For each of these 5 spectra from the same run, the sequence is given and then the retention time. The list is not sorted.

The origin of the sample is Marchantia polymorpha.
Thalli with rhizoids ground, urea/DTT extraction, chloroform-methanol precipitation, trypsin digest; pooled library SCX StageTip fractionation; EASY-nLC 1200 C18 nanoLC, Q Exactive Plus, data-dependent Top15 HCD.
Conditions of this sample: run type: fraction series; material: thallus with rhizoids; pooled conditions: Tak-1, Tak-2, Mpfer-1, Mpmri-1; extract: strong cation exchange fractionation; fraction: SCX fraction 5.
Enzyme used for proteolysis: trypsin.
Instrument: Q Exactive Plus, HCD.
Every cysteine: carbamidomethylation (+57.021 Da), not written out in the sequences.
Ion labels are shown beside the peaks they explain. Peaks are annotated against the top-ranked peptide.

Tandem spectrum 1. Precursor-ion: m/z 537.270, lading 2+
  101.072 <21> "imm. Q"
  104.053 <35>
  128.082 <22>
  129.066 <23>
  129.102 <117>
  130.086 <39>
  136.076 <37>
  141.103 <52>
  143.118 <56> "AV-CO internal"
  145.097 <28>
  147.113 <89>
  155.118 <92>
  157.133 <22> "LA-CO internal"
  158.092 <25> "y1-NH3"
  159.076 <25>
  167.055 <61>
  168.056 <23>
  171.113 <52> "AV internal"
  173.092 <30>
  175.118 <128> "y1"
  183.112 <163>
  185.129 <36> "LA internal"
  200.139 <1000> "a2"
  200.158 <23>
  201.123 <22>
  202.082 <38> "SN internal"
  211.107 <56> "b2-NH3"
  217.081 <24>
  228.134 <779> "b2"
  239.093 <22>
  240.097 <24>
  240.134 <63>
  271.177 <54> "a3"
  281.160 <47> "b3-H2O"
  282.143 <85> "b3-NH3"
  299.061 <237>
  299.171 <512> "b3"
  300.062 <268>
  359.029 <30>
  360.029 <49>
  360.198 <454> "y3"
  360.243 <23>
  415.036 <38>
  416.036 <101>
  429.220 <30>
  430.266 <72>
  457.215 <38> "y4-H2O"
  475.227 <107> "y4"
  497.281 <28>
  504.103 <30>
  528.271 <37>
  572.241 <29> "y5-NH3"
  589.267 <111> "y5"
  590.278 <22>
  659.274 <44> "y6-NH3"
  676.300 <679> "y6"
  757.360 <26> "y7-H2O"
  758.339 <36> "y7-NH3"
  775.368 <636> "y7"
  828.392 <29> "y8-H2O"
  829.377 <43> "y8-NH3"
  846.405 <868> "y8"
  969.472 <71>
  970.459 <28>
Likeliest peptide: NLAVSNN(deam)GQR (secure)
Recorded at 18.3 min

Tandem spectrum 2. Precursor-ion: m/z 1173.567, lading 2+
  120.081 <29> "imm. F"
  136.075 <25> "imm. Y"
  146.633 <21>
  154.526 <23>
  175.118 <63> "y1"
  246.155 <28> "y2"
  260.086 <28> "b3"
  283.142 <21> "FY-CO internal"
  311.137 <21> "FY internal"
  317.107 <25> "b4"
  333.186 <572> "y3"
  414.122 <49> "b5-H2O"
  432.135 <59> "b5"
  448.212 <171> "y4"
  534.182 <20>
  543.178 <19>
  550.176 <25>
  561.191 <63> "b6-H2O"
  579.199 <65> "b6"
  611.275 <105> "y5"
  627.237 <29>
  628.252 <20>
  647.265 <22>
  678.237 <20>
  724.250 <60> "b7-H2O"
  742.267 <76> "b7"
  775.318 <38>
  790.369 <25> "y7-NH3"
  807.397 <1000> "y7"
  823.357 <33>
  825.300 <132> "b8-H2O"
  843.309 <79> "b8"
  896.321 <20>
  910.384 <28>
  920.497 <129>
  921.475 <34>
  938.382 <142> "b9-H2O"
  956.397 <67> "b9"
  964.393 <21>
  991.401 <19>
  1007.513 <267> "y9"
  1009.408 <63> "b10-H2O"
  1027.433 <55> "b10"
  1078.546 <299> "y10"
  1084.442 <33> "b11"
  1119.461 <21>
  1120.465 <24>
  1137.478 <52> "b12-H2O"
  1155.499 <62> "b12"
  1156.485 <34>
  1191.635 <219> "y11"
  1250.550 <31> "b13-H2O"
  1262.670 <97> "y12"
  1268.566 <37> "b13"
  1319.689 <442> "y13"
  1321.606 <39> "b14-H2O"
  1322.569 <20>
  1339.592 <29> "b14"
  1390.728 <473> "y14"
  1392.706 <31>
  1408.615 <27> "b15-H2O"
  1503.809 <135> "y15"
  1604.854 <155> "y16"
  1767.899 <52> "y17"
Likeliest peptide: DGSGDFYTIAGALASIPVYN(deam)SAR (secure)
Recorded at 98.0 min

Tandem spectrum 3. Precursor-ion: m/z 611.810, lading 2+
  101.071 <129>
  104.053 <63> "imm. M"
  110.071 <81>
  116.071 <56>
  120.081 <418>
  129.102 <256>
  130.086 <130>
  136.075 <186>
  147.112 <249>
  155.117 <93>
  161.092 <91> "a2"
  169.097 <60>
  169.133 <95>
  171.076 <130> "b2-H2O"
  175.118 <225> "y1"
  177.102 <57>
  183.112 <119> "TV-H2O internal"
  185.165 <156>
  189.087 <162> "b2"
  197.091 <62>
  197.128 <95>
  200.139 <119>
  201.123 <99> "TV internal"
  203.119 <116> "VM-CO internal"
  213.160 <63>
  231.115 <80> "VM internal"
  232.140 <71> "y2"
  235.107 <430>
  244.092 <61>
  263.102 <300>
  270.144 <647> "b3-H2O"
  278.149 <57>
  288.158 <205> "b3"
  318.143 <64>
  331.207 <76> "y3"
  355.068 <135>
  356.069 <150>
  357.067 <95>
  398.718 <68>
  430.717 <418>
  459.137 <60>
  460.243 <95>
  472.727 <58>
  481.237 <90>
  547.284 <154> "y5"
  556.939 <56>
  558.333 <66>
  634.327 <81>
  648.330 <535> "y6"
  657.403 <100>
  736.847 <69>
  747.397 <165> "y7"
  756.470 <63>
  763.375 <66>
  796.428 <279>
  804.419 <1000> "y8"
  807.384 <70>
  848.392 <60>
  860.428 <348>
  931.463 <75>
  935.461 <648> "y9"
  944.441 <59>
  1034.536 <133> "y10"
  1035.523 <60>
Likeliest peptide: STVMGVTSQ(deam)VGR (secure)
Recorded at 50.2 min

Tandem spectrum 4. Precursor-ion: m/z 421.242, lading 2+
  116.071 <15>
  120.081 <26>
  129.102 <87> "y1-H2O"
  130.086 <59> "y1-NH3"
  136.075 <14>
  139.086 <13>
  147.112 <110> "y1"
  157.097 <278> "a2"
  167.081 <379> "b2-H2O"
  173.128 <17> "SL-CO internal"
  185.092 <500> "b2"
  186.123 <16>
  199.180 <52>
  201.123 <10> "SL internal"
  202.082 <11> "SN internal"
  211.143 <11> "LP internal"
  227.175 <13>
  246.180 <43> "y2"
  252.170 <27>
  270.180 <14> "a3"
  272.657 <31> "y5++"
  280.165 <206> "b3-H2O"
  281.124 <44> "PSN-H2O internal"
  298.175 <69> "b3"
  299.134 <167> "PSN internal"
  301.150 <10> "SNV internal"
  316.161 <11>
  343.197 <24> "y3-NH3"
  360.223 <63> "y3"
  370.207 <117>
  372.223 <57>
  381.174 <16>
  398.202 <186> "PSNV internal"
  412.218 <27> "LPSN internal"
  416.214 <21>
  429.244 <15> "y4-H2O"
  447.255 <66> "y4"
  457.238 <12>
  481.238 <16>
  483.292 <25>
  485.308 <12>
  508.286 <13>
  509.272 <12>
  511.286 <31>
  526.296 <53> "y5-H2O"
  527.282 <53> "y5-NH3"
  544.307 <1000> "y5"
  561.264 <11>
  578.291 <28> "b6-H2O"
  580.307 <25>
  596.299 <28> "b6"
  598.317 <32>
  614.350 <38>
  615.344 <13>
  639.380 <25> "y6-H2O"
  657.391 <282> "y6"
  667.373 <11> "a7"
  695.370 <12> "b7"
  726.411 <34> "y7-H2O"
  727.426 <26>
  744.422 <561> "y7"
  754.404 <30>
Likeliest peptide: PSLPSNVK (secure)
Recorded at 59.6 min

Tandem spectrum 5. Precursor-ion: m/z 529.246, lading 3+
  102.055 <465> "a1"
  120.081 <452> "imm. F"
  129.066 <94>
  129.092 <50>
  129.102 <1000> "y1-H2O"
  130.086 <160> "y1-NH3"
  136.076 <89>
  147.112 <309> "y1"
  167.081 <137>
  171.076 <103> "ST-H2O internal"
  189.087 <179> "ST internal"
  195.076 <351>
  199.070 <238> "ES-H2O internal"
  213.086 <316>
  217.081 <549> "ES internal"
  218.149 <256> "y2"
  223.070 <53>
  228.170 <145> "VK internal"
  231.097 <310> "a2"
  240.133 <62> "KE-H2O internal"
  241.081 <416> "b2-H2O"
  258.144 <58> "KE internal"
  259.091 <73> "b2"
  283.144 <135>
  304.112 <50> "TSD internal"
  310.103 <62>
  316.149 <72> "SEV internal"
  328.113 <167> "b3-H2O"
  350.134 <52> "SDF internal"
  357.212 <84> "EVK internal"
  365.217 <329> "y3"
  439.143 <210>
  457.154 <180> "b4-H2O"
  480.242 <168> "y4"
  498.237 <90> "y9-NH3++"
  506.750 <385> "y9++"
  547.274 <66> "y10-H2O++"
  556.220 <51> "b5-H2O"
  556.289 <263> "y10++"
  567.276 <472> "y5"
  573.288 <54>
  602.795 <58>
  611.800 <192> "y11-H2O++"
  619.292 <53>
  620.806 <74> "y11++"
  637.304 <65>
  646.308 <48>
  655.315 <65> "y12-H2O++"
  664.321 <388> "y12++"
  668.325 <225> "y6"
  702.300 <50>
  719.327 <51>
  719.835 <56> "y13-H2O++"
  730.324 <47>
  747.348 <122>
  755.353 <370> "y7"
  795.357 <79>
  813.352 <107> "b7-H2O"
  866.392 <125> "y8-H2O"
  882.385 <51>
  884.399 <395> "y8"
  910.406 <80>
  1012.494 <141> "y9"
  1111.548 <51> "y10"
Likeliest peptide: EESEVKESTSDFAK (secure)
Recorded at 32.6 min